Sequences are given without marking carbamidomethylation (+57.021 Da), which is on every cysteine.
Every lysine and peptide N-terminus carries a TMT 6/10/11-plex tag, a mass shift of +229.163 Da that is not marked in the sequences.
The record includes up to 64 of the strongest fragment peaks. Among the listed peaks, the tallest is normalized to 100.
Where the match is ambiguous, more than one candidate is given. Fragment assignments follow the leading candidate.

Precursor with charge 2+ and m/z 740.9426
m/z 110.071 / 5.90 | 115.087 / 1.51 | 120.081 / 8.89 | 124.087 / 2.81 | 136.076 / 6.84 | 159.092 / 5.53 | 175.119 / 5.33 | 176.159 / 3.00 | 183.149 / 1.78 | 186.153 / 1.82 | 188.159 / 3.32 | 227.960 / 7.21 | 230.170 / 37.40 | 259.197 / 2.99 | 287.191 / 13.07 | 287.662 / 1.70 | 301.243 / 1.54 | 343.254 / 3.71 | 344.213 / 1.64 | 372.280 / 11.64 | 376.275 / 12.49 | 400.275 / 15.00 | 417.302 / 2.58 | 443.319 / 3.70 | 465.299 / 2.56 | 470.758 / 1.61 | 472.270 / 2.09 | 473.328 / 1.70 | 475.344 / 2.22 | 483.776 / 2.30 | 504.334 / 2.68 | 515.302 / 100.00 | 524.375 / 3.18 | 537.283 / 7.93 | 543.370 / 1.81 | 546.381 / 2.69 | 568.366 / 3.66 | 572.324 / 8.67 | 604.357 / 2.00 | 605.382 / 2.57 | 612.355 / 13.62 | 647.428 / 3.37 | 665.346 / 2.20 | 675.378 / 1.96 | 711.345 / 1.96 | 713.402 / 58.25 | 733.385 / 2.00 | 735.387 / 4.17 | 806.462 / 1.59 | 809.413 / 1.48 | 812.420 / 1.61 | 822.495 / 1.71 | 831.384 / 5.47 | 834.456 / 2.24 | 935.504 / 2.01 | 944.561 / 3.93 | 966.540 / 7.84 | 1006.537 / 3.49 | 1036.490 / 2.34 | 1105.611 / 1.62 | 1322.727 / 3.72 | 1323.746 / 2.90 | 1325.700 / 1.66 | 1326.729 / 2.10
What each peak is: imm(Y) (136.076), whole tag (230.170), b1 (343.254), y1 (376.275), y2 (475.344), y3 (546.381), b3 (572.324), y4 (647.428), b4 (735.387), a5 (806.462), b5 (834.456), b6 (935.504), b7 (1006.537), b8 (1105.611)
Peptide: LNDYVTAVK
Confidence: fairly confident
Other candidates: none in contention
Modified residues: only the fixed ones; Monoisotopic mass: 1479.8703 Da; Error: +0.3 ppm; Matched intensity: 21%; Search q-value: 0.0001; Source protein: MSP-300 (Msp300, Q6YDA5); Residues: 279-287; Organism: Drosophila melanogaster; Precursor neutral mass: 1479.871 Da; Stretches of unproven order: N2-D3

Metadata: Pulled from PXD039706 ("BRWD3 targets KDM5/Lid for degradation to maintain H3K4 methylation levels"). Biological source: Drosophila melanogaster. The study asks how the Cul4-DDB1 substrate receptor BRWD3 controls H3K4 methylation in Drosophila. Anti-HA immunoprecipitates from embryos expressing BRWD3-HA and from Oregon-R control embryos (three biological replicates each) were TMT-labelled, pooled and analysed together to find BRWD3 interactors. Experimental condition: material: embryos; time: 18-24 h after egg laying; extract: anti-HA immunoprecipitation; mixed conditions: BRWD3-HA IP and Oregon-R control IP, 3 replicates each. The proteins were cleaved with trypsin. The instrument was Orbitrap Fusion, and the fragmentation method was HCD.